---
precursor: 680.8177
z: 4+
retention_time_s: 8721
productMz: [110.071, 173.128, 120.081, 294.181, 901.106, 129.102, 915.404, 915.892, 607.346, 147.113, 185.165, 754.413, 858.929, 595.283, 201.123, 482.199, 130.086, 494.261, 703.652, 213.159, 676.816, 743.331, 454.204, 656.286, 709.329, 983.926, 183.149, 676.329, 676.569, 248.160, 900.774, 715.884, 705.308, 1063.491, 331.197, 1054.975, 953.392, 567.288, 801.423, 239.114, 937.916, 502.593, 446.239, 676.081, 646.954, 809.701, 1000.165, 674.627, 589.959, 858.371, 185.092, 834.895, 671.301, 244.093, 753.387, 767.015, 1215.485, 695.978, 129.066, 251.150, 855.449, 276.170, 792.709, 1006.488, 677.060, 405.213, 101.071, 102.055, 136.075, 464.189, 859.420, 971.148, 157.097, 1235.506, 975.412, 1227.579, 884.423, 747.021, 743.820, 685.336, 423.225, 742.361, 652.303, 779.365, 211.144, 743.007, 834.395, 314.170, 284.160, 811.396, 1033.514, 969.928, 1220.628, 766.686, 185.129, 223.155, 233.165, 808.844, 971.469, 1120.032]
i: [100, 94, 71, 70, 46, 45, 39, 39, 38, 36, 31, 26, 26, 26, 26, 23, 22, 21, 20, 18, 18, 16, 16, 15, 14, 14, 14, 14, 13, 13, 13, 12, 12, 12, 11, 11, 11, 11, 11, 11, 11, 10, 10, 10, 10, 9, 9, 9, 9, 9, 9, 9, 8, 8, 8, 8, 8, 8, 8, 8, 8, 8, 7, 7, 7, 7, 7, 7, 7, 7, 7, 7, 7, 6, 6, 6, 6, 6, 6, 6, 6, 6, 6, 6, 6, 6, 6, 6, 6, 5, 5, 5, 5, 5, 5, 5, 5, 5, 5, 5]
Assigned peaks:
101.071 → a2
102.055 → immonium E
110.071 → immonium H
120.081 → immonium F
129.066 → b2
129.102 → y1-H2O
130.086 → y1-NH3
147.113 → y1
185.129 → internal IA
223.155 → internal HL-CO
239.114 → internal TH
244.093 → b3
251.150 → internal HL
276.170 → y2-H2O
294.181 → y2
314.170 → internal IAE
405.213 → y3-H2O
423.225 → y3
446.239 → y7²⁺
454.204 → a5
464.189 → b5-H2O
482.199 → b5
494.261 → y4
502.593 → y12³⁺
567.288 → a6
589.959 → y14³⁺
595.283 → b6
607.346 → y5
652.303 → b7
656.286 → b18³⁺
676.569 → precursor-NH3⁴⁺
676.816 → precursor-NH3⁴⁺ M+1
705.308 → b19³⁺
709.329 → b8
743.007 → b20³⁺
743.331 → b14²⁺
747.021 → y19³⁺
753.387 → y12²⁺
754.413 → y6
766.686 → b21³⁺
767.015 → b21³⁺ M+1
792.709 → y20³⁺
808.844 → b15²⁺
809.701 → b22³⁺
858.371 → b16²⁺
884.423 → y14²⁺
915.404 → b17²⁺
953.392 → b10
975.412 → b18-NH3²⁺
983.926 → b18²⁺
1054.975 → y18-NH3²⁺
1063.491 → y18²⁺
1120.032 → y19²⁺
1215.485 → b12
Putative peptide: AGDTHLGGEDFDNRMVNHFIAEFK [99%]
PTMs: none | Molecular formula: C119H174N34O38S | Theoretical neutral mass: 2719.2449 Da | Precursor mass error: -1.2 ppm | Intensity explained: 60% | Backbone bonds with an ion: 19 of 23 | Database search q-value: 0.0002 | From protein: Heat shock cognate 71 kDa protein (HSPA8, P11142) | Location: 223-246 | Measured neutral mass: 2719.242 Da | Termini: one end was not made by the enzyme | Order not fixed by the main ion series: A1-G2, E9-D10, F11-D12, N13-R14

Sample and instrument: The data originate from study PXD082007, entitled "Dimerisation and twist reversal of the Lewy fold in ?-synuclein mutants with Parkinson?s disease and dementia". Origin (species): Homo sapiens. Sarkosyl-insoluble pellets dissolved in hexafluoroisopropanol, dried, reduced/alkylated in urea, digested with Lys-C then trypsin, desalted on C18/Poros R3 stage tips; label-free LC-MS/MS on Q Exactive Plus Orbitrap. Sample details: material: brain; extract: sarkosyl-insoluble fraction; method: label-free LC-MS/MS, Q Exactive Plus. The digesting enzyme was trypsin. The data were collected using HCD fragmentation.